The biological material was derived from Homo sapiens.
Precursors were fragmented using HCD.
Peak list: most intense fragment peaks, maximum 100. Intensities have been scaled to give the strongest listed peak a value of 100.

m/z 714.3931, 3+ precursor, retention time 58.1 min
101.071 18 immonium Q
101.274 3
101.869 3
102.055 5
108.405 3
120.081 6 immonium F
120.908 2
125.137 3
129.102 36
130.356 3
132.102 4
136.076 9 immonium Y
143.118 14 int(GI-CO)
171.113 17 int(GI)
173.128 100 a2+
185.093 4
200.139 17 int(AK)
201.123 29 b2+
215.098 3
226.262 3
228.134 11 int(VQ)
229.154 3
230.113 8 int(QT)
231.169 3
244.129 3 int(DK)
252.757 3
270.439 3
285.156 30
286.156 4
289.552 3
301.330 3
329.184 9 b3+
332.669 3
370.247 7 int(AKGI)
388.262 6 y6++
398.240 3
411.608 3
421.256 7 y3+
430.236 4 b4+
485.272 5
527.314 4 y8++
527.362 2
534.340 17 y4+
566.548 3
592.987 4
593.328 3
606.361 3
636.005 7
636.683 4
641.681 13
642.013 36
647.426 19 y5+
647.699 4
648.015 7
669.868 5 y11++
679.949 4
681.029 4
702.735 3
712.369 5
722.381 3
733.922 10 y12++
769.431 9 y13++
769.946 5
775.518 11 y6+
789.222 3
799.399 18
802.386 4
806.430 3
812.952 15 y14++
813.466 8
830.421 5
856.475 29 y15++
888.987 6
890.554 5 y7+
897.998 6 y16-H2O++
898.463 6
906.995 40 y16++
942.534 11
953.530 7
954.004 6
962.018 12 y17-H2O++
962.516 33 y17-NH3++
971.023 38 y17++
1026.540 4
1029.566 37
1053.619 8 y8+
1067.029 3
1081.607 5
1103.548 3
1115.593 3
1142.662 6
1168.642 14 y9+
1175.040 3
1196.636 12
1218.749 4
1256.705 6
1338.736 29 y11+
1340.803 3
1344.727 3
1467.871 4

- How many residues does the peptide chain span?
  Peptide length = 19 residues.

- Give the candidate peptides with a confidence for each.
  TVQTSSAKGIDYDKLIVRF
Probability: 99%
Other candidates: none

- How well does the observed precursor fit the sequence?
  That is an error of +2.2 ppm, since the calculated m/z is 714.3915.

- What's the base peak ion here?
  Ion a2+ is the peak at m/z 173.128: the first 2 residues (TV), charge 1+, minus CO.